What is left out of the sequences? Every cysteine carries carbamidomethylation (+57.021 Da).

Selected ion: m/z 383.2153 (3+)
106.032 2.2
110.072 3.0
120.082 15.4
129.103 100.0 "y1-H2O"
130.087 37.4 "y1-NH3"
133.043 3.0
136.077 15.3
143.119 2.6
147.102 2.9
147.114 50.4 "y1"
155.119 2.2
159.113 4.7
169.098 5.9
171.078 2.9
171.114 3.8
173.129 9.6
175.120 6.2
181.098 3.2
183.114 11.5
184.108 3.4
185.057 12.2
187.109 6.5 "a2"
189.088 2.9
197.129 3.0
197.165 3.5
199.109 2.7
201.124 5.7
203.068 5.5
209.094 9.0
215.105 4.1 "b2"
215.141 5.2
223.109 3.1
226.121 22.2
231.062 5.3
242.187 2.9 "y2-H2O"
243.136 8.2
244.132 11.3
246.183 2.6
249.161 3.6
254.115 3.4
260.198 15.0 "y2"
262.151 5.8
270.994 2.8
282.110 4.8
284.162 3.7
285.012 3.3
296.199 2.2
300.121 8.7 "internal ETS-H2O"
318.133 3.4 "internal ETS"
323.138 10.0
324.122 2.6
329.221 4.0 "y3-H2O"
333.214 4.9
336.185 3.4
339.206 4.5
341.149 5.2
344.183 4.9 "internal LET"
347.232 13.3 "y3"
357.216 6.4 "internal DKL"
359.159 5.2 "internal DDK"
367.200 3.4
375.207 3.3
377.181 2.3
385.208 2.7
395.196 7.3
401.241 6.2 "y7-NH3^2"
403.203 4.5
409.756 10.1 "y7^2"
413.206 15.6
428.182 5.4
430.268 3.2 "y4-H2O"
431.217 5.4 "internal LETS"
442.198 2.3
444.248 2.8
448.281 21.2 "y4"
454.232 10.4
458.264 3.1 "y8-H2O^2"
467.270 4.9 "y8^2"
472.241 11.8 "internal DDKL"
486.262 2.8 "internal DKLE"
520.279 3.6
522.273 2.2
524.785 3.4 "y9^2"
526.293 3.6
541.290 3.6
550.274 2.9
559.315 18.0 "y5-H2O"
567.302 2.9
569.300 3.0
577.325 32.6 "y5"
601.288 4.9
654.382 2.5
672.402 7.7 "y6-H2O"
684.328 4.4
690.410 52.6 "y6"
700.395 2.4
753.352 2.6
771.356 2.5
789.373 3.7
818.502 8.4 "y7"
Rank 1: VDDKLETSIK (confidence 99%)
PTMs: none
Error: +9.4 ppm
Cleavages seen: 9 of 9
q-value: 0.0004
Stretches of unproven order: none

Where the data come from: The proteins had been digested by trypsin. The measurements used Orbitrap Fusion Lumos as the mass spectrometer and HCD for fragmentation.